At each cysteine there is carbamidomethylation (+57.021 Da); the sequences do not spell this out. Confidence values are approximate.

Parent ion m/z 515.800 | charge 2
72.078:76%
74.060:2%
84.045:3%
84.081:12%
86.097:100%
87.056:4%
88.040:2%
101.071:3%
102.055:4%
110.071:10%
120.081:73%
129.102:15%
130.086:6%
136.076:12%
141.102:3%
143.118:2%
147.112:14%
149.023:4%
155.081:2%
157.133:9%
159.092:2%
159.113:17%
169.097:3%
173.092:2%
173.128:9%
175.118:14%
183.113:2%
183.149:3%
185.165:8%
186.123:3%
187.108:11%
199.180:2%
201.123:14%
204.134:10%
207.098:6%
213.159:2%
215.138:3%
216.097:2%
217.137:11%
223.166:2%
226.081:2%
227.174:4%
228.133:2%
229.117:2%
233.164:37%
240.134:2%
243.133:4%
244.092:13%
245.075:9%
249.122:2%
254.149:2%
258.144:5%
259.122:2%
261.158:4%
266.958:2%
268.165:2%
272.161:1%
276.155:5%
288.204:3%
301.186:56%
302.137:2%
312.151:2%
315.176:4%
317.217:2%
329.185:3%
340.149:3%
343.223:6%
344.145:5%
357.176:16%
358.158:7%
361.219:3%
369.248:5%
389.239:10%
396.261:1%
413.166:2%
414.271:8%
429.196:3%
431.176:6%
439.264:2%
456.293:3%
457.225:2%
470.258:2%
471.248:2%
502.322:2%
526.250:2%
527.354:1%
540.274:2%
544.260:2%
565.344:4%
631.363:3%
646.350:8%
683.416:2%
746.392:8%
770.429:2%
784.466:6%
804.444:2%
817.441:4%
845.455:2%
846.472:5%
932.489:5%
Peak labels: 84.045 (E-H2O immonium), 84.081 (K-NH3 immonium), 86.097 (L/I immonium), 87.056 (N immonium), 102.055 (E immonium), 120.081 (F immonium), 129.102 (y1-H2O), 130.086 (y1-NH3), 147.112 (y1), 155.081 (int. PG), 186.123 (y2-H2O), 187.108 (y2-NH3), 199.180 (int. IL-CO), 204.134 (y2), 215.138 (int. EI-CO), 216.097 (int. NE-CO), 226.081 (int. NE-H2O), 227.174 (int. IL), 228.133 (int. IN), 233.164 (a2), 243.133 (int. EI), 244.092 (int. NE), 261.158 (b2), 268.165 (int. LPG), 301.186 (y3), 357.176 (int. INE), 396.261 (y4-H2O), 414.271 (y4), 470.258 (int. INEI), 527.354 (y5), 770.429 (y7)
Interpretation: FINEILPGK
Estimated confidence: 99%
Next best: -
Modifications: none | Monoisotopic mass: 1029.5859 Da | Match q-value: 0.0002

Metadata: The sample derives from Schistosoma mansoni. The sample: material: male head; time: adult, 45 days after mouse infection; sex: male. The sample was digested using trypsin.